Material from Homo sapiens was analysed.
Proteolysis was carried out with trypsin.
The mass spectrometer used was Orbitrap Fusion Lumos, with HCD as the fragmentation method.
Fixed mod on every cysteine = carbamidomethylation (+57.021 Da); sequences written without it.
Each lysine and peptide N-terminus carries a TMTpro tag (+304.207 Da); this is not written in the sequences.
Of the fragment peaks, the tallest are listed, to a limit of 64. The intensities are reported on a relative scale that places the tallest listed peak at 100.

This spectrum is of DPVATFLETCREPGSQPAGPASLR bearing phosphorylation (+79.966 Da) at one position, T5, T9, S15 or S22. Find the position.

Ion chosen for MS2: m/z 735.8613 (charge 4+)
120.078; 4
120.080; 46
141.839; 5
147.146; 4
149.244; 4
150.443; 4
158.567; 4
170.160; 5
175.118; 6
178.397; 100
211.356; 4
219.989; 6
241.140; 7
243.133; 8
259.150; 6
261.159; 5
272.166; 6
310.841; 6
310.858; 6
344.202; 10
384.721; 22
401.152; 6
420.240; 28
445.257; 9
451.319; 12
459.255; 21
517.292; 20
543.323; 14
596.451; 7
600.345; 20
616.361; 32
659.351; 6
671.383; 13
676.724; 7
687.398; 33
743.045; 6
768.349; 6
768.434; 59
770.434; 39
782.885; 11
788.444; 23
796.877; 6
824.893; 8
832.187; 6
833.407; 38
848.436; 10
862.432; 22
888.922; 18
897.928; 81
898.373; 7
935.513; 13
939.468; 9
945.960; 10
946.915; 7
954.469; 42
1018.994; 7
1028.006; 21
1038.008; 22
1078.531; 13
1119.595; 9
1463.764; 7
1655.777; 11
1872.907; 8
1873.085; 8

S15 accounts for b12(2+) at 862.432 and b14(2+) at 939.468, which T9 cannot do. For y8(2+) at 384.721, y6 at 600.345 and y8 at 768.434, S15 gives a match and placement on S22 gives none. The signal assigned to b5 at 788.444, b12(2+) at 862.432 and b6 at 935.513 is compatible with S15 and not with T5. Modification site S15, peptide DPVATFLETCREPGS(+79.97)QPAGPASLR.

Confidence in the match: 0.99
Fragment assignments:
y1 +R: 175.118
y5: 543.323
y5(2+): 272.166
y6 +G: 600.345
y7 +A: 671.383
y8 +P: 768.434
y8(2+): 384.721
y17(2+): 946.915
b1 +D: 420.240
b2 +P: 517.292
b3 +V: 616.361
b4 +A: 687.398
b5 +T: 788.444
b6 +F: 935.513
b12(2+): 862.432
b14(2+) +PG: 939.468
y12-98: 1119.595
y15-98(2+): 782.885
y16-98(2+): 833.407
y17-98(2+): 897.928
y18-98(2+): 954.469
y19-98(2+): 1028.006
y20-98(2+): 1078.531
b5-18: 770.434
b16-98(2+): 1038.008
int. LE: 243.133
int. FL: 261.159
F immonium: 120.080